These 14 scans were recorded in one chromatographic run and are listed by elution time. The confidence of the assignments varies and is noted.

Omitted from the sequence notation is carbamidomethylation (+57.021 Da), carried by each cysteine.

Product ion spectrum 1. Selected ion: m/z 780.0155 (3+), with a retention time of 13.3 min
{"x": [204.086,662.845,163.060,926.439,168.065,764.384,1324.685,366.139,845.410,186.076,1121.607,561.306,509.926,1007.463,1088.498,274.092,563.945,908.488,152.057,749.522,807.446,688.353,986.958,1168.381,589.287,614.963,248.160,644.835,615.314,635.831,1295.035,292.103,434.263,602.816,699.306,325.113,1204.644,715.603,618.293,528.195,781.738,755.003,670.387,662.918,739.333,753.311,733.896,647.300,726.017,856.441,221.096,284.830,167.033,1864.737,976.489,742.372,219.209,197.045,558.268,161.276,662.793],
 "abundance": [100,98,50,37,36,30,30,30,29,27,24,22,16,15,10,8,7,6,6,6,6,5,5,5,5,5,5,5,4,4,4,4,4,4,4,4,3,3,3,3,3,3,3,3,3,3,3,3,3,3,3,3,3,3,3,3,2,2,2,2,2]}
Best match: NVTHHVSVTK, glycosylated (about 1216 Da of glycan, composition uncertain)
Match confidence: 90%
Precursor neutral mass: 2337.025 Da
Matched peaks:
oxonium HexNAc-2H2O 168.07
oxonium HexNAc-H2O 186.08
oxonium HexNAc 204.09
y2 248.16
oxonium HexHexNAc 366.14
y4 434.26
Y2(3+) 509.93
oxonium Hex2HexNAc 528.20
Y0(2+) 561.31
Y3(3+) 563.95
b5 589.29
Y1(2+) 662.85
y6 670.39
b6 688.35
Y2(2+) 764.38
y7 807.45
Y3(2+) 845.41
b8-18 856.44
y8 908.49
Y4(2+) 926.44
Y5(2+) 1007.46
Y0 1121.61
Y1 1324.69

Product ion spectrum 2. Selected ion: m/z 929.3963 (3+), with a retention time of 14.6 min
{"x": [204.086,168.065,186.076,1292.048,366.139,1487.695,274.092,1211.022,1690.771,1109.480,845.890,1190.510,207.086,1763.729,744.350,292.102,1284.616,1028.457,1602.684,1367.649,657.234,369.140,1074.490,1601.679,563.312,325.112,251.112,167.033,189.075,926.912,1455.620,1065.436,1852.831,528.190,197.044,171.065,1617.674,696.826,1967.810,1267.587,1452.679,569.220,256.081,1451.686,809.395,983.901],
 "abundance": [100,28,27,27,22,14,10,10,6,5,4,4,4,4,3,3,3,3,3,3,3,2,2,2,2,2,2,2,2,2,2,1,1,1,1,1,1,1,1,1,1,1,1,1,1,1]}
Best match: no peptide assigned
Precursor neutral mass: 2785.167 Da

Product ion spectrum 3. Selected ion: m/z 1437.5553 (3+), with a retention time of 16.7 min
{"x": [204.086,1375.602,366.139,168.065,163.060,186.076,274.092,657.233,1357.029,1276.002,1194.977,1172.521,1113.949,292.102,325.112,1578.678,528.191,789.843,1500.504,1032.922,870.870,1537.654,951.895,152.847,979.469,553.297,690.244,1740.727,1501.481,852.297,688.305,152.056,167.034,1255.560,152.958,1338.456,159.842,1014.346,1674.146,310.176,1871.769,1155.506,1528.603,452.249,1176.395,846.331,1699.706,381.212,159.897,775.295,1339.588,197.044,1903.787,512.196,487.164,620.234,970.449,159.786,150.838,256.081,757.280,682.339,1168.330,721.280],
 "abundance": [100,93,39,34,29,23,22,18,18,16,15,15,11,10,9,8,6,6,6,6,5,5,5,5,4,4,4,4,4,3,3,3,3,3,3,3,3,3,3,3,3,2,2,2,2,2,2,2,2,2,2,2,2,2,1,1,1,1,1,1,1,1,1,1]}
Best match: AMSSNETAAYK plus an N-glycan near 3138 Da; its composition is open
Match confidence: 90%
Precursor neutral mass: 4309.644 Da
Matched peaks:
oxonium HexNAc-2H2O 168.07
oxonium HexNAc-H2O 186.08
oxonium HexNAc 204.09
oxonium NeuAc-H2O 274.09
oxonium NeuAc 292.10
y2 310.18
oxonium HexHexNAc 366.14
y3 381.21
y4 452.25
oxonium Hex2HexNAc 528.19
y5 553.30
b6 620.23
oxonium HexHexNAcNeuAc 657.23
y6 682.34
Y1(2+) 688.31
b7 721.28
b8-17 775.30
Y2(2+) 789.84
b9-17 846.33
Y3(2+) 870.87
Y4(2+) 951.90
y9 970.45
Y5(2+) 1032.92
Y0 1172.52
Y1 1375.60
Y2 1578.68
Y3 1740.73

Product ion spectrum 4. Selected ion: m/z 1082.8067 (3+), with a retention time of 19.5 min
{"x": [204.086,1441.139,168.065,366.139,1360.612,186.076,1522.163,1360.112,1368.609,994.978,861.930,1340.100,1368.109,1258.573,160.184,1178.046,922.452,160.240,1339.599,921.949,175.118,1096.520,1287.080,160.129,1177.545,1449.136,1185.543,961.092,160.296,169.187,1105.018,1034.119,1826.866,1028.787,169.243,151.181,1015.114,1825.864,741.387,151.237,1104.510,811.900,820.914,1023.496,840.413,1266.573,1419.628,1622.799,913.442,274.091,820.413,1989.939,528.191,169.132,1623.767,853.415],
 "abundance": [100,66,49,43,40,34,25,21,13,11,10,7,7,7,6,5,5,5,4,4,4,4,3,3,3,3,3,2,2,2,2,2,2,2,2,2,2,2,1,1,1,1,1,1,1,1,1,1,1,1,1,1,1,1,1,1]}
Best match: unknown
Precursor neutral mass: 3245.398 Da

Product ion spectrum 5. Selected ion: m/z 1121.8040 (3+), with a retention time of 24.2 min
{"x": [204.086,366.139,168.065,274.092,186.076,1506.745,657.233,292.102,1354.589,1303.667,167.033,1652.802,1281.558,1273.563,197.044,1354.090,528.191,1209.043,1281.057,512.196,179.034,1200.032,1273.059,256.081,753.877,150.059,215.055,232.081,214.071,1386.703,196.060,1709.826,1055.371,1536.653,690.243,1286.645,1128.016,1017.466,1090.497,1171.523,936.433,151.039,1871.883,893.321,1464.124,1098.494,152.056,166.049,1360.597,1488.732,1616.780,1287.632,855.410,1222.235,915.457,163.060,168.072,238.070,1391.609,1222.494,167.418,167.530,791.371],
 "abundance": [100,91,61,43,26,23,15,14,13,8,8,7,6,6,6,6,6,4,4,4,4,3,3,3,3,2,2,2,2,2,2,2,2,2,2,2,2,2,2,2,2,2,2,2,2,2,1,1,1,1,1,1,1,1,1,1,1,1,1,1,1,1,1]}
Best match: LTQGICLEQN(HexNAc4Hex5Fuc1NeuAc1)K
Match confidence: 90%
Modifications: an N-glycan of composition HexNAc4Hex5Fuc1NeuAc1 on N10; Elemental formula: C133H223N21O76S; Monoisotopic mass: 3362.3951 Da; Mass error: -1.5 ppm; Explained intensity: 78%; Backbone bonds with an ion: 2 of 10; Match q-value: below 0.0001; Precursor neutral mass: 3362.390 Da; Stretches of unproven order: L1-I5, C6-E8, Q9-K11
Matched peaks:
oxonium HexNAc-2H2O 168.07
oxonium HexNAc-H2O 186.08
oxonium HexNAc 204.09
oxonium NeuAc-H2O 274.09
oxonium NeuAc 292.10
oxonium HexHexNAc 366.14
oxonium HexHexNAcFuc 512.20
oxonium Hex2HexNAc 528.19
oxonium HexHexNAcNeuAc 657.23
Y1(2+) 753.88
y6 791.37
Y2(2+) 855.41
b8 915.46
Y3(2+) 936.43
Y4(2+) 1017.47
Y5(2+) 1098.49
Y0 1303.67
Y1 1506.75
Y1+Fuc 1652.80
Y2 1709.83
Y3 1871.88

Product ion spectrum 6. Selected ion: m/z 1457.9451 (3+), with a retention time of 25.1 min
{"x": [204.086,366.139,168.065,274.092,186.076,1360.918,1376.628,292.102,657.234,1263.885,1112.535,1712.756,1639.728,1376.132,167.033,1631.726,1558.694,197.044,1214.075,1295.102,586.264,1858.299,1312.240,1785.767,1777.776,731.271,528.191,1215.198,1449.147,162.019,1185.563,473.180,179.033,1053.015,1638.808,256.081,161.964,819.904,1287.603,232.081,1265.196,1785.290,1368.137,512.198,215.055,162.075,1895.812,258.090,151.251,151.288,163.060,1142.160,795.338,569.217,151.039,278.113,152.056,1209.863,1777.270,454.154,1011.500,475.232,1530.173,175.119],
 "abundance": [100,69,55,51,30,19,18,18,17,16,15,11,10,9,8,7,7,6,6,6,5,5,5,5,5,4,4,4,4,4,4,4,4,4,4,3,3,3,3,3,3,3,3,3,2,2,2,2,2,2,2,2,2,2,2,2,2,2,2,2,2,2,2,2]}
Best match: unidentified
Precursor neutral mass: 4370.813 Da

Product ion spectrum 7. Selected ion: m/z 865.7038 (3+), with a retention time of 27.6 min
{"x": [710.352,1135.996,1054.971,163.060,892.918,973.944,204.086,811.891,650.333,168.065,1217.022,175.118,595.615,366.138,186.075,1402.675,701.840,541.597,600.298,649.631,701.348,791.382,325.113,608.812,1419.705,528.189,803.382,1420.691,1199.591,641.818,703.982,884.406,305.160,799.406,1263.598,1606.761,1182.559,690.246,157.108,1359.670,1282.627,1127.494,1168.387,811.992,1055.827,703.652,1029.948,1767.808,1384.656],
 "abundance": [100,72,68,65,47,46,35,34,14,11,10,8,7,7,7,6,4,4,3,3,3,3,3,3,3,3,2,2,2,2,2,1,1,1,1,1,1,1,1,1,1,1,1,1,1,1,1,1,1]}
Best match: RFN(HexNAc2Hex6)GSVSFFR
Match confidence: 90%
Modifications: an N-glycan of composition HexNAc2Hex6 on N3; Elemental formula: C108H167N19O54; Monoisotopic mass: 2594.0906 Da; Mass error: -0.4 ppm; Explained intensity: 65%; Backbone bonds with an ion: 2 of 9; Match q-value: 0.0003; Precursor neutral mass: 2594.090 Da; Stretches of unproven order: R1-N3, G4-F9
Matched peaks:
y1-18 157.11
oxonium HexNAc-2H2O 168.07
y1 175.12
oxonium HexNAc-H2O 186.08
oxonium HexNAc 204.09
y2-17 305.16
oxonium HexHexNAc 366.14
oxonium Hex2HexNAc 528.19
Y2(3+) 541.60
Y3(3+) 595.62
Y0(2+) 608.81
Y4(3+) 649.63
Y5(3+) 703.65
Y5(3+)+i 703.98
Y1(2+) 710.35
y7 799.41
Y2(2+) 811.89
Y3(2+) 892.92
Y4(2+) 973.94
Y5(2+) 1054.97
Y1 1419.71

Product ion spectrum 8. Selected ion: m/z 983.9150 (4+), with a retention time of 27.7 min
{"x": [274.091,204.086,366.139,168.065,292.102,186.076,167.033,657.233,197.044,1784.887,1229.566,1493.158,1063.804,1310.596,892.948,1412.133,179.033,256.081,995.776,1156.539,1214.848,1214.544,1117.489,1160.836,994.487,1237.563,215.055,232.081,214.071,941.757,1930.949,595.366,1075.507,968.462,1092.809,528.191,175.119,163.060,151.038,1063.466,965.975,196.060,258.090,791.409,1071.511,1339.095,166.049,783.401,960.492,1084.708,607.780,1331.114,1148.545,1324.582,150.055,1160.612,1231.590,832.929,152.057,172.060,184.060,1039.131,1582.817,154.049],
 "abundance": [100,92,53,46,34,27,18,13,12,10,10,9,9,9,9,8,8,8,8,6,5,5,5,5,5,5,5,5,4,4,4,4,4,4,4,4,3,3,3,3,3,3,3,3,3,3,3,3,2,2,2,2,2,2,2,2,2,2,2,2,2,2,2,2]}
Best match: GLN(HexNAc4Hex5Fuc1NeuAc2)HSLSYDVALHR
Match confidence: 90%
Modifications: an N-glycan of composition HexNAc4Hex5Fuc1NeuAc2 on N3; Elemental formula: C159H254N28O86; Monoisotopic mass: 3931.6363 Da; Mass error: -1.4 ppm; Explained intensity: 68%; Backbone bonds with an ion: 4 of 13; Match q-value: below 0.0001; Precursor neutral mass: 3931.631 Da; Stretches of unproven order: G1-H4, S5-L6, S7-D9, V10-H13
Matched peaks:
oxonium HexNAc-2H2O 168.07
y1 175.12
oxonium HexNAc-H2O 186.08
oxonium HexNAc 204.09
oxonium NeuAc-H2O 274.09
oxonium NeuAc 292.10
oxonium HexHexNAc 366.14
oxonium Hex2HexNAc 528.19
y5 595.37
oxonium HexHexNAcNeuAc 657.23
Y0(2+) 791.41
Y1(2+) 892.95
y8 960.49
Y1+Fuc(2+) 965.98
Y2(2+) 994.49
Y3(2+) 1075.51
Y4(2+) 1156.54
y10 1160.61
Y5(2+) 1237.56
Y1 1784.89
Y1+Fuc 1930.95

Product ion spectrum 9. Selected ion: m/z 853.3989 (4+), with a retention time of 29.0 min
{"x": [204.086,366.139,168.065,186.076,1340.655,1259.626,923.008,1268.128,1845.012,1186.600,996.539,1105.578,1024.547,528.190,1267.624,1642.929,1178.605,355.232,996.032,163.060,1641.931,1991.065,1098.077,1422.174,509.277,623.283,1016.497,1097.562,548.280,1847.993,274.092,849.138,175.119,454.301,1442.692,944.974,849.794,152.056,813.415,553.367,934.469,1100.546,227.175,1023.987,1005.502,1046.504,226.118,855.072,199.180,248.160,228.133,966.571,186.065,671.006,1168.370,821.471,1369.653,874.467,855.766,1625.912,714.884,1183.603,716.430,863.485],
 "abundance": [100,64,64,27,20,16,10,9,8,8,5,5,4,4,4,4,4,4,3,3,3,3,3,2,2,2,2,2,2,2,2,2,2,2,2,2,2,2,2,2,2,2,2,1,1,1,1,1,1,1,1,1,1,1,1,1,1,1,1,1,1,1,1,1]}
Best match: LLQVVYLHSNN(HexNAc4Hex5Fuc1)ITK
Match confidence: 90%
Modifications: an N-glycan of composition HexNAc4Hex5Fuc1 on N11; Elemental formula: C143H236N24O70; Monoisotopic mass: 3409.5645 Da; Mass error: +0.6 ppm; Explained intensity: 79%; Backbone bonds with an ion: 8 of 13; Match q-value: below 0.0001; Precursor neutral mass: 3409.566 Da; Stretches of unproven order: S9-I12, T13-K14
Matched peaks:
oxonium HexNAc-2H2O 168.07
oxonium HexNAc-H2O 186.08
a2 199.18
oxonium HexNAc 204.09
b2 227.18
int(QV) 228.13
y2 248.16
b3 355.23
oxonium HexHexNAc 366.14
b4 454.30
oxonium Hex2HexNAc 528.19
b5 553.37
b6 716.43
y7 813.42
Y0(2+) 821.47
Y1(2+) 923.01
b8 966.57
Y1+Fuc(2+) 996.03
Y1+Fuc(2+)+i 996.54
Y2(2+) 1024.55
Y2+Fuc(2+) 1097.56
Y3(2+) 1105.58
Y4(2+) 1186.60
Y5(2+) 1267.62
Y5(2+)+i 1268.13
Y0 1641.93
Y0+i 1642.93
Y1 1845.01
Y1+Fuc 1991.07

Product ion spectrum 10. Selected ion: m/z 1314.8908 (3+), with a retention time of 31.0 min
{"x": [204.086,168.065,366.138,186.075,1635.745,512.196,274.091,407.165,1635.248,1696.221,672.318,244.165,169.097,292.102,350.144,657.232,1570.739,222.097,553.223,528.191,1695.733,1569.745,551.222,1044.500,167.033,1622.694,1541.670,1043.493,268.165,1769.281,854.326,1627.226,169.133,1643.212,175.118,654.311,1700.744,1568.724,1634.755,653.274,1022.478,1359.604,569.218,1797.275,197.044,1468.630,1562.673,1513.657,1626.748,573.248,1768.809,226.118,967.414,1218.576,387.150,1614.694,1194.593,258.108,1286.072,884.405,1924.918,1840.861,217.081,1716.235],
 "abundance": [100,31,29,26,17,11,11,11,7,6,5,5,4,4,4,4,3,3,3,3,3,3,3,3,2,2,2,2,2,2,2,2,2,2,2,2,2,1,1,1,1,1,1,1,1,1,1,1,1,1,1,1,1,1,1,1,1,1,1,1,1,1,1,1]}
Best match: YLPVN(HexNAc5Hex4Fuc1NeuAc1)SSLLTSDCSER selected as M+1
Match confidence: 90%
Modifications: an N-glycan of composition HexNAc5Hex4Fuc1NeuAc1 on N5; Elemental formula: C158H257N27O86S; Monoisotopic mass: 3940.6288 Da; Explained intensity: 65%; Backbone bonds with an ion: 4 of 15; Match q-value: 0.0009; Precursor neutral mass: 3941.651 Da (M+1 peak); Stretches of unproven order: Y1-L8, T10-D12, C13-E15
Matched peaks:
oxonium HexNAc-2H2O 168.07
y1 175.12
oxonium HexNAc-H2O 186.08
oxonium HexNAc 204.09
int(SE) 217.08
oxonium NeuAc-H2O 274.09
oxonium NeuAc 292.10
oxonium HexHexNAc 366.14
oxonium HexHexNAcFuc 512.20
oxonium Hex2HexNAc 528.19
y4 551.22
oxonium HexHexNAcNeuAc 657.23
y7 854.33
y8 967.41
Y1(2+) 1022.48
Y4(2+) 1286.07
Y0 1840.86

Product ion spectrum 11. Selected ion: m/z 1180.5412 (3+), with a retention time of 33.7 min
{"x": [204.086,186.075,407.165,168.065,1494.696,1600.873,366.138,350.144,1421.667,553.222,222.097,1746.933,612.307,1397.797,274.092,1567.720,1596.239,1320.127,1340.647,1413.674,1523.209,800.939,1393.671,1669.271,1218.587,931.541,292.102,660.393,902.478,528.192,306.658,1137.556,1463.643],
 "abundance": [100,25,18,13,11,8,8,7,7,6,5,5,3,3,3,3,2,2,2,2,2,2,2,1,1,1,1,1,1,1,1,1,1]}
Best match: unidentified
Precursor neutral mass: 3538.602 Da

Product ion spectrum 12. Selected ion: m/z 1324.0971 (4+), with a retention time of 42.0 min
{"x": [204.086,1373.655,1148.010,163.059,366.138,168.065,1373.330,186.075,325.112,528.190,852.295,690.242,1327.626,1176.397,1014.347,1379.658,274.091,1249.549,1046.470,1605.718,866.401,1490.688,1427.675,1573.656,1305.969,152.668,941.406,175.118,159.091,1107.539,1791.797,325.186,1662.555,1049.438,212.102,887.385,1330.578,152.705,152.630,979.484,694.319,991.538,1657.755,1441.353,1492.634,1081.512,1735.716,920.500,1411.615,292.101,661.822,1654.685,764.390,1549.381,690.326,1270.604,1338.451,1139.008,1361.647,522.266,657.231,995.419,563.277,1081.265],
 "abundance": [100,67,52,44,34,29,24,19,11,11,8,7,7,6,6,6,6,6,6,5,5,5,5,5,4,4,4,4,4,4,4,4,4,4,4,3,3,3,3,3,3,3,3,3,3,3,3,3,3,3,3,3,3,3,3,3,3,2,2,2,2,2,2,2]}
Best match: unidentified
Precursor neutral mass: 5292.359 Da

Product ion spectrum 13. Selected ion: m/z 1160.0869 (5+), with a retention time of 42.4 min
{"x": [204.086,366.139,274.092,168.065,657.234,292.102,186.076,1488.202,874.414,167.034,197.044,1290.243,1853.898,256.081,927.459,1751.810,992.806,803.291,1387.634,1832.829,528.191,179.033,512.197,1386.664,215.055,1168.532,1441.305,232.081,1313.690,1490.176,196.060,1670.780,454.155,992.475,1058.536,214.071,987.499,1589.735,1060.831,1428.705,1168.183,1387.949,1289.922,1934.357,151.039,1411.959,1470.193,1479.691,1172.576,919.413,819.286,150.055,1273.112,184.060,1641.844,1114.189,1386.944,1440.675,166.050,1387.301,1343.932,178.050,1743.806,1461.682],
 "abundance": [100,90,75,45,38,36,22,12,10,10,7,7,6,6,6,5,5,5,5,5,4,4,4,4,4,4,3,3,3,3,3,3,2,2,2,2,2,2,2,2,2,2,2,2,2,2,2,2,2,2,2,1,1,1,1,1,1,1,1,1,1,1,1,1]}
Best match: NISDGFDGIPDNVDAALALPAHSYSGR with an N-glycan of about 3024 Da, composition not settled
Match confidence: 90%
Precursor neutral mass: 5795.398 Da
Matched peaks:
oxonium HexNAc-2H2O 168.07
oxonium HexNAc-H2O 186.08
oxonium HexNAc 204.09
oxonium NeuAc-H2O 274.09
oxonium NeuAc 292.10
oxonium HexHexNAc 366.14
oxonium HexHexNAcFuc 512.20
oxonium Hex2HexNAc 528.19
oxonium HexHexNAcNeuAc 657.23
y8 874.41
b9 919.41
y18(2+) 927.46
y9 987.50
Y1(3+) 992.48
Y1(3+)+i 992.81
y10 1058.54
Y3(3+) 1114.19
y25(2+) 1273.11
y13 1313.69
Y0(2+) 1386.66
y14 1428.71
Y1(2+) 1488.20
Y2(2+) 1589.74
y16 1641.84
Y3(2+) 1670.78
Y4(2+) 1751.81
Y5(2+) 1832.83
y18 1853.90

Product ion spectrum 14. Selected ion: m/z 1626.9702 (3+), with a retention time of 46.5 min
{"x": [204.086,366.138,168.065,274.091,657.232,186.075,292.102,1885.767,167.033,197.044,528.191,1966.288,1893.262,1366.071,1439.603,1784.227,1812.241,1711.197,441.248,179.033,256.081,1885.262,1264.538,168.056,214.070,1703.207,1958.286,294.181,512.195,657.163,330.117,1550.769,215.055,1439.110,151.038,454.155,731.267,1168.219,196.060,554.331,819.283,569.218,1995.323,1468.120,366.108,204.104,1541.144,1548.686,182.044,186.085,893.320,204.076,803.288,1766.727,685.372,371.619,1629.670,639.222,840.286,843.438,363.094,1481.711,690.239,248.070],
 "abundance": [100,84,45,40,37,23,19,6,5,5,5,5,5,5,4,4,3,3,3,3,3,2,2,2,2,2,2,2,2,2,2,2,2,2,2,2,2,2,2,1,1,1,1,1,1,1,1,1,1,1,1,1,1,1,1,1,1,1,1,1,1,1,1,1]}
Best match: CSDGWSFDATTLDDN(HexNAc4Hex5Fuc1NeuAc2)GTMLFFK
Match confidence: 90%
Modifications: an N-glycan of composition HexNAc4Hex5Fuc1NeuAc2 on N15; Elemental formula: C201H304N32O103S2; Monoisotopic mass: 4877.8975 Da; Mass error: -1.8 ppm; Explained intensity: 81%; Backbone bonds with an ion: 8 of 21; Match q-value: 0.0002; Precursor neutral mass: 4877.889 Da; Stretches of unproven order: C1-S2, G4-F7, D8-N15, G16-T17, F21-K22
Matched peaks:
oxonium HexNAc-2H2O 168.07
oxonium HexNAc-H2O 186.08
oxonium HexNAc 204.09
b2 248.07
oxonium NeuAc-H2O 274.09
oxonium NeuAc 292.10
y2 294.18
b3 363.09
oxonium HexHexNAc 366.14
y3 441.25
oxonium HexHexNAcFuc 512.20
oxonium Hex2HexNAc 528.19
y4 554.33
oxonium HexHexNAcNeuAc 657.23
y5 685.37
b7 840.29
y7 843.44
Y0(2+) 1264.54
Y1(2+) 1366.07
Y1+Fuc(2+) 1439.11
Y1+Fuc(2+)+i 1439.60
Y4(2+) 1629.67

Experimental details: The proteins underwent trypsin digestion. Fragmentation by HCD.